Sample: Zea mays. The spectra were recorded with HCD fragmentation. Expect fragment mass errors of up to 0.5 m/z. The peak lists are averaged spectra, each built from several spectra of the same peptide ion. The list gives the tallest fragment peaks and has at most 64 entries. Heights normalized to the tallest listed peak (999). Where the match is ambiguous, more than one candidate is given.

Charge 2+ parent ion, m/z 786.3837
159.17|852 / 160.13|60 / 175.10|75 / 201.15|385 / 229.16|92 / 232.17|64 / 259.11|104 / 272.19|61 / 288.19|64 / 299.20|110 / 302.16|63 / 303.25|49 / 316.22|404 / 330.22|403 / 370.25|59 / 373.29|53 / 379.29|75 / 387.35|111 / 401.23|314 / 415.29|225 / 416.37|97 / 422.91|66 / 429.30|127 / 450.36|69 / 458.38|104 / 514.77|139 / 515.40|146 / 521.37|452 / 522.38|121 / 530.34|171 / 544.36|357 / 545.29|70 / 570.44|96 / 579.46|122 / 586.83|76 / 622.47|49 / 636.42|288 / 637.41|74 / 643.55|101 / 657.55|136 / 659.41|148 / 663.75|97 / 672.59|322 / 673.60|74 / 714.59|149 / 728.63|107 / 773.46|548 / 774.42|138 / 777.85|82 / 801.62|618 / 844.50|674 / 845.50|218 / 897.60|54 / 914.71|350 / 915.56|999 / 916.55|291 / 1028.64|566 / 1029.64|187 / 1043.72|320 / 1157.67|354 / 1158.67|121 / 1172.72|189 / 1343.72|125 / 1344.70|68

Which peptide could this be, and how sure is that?
* DIWELAAHDAAFGR | 0.99

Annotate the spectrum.
  159.17 imm. W
  175.10 y1
  201.15 a2
  229.16 b2
  232.17 y2
  379.29 y3
  387.35 a3 or y7++
  415.29 b3
  422.91 y8++
  450.36 y4
  458.38 y9++
  514.77 y10++
  521.37 y5
  522.38 y5 iso1
  544.36 b4
  545.29 b4 iso1
  570.44 y11-H2O++
  579.46 y11++
  636.42 y6
  637.41 y6 iso1
  657.55 b5
  672.59 y12++
  773.46 y7
  774.42 y7 iso1
  844.50 y8
  845.50 y8 iso1
  897.60 y9-H2O
  915.56 y9
  916.55 y9 iso1
  1028.64 y10
  1029.64 y10 iso1
  1157.67 y11
  1158.67 y11 iso1
  1343.72 y12
  1344.70 y12 iso1

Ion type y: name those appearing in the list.
y1, y2, y3, y4, y5, y6, y7, y8, y9, y10, y11 and y12.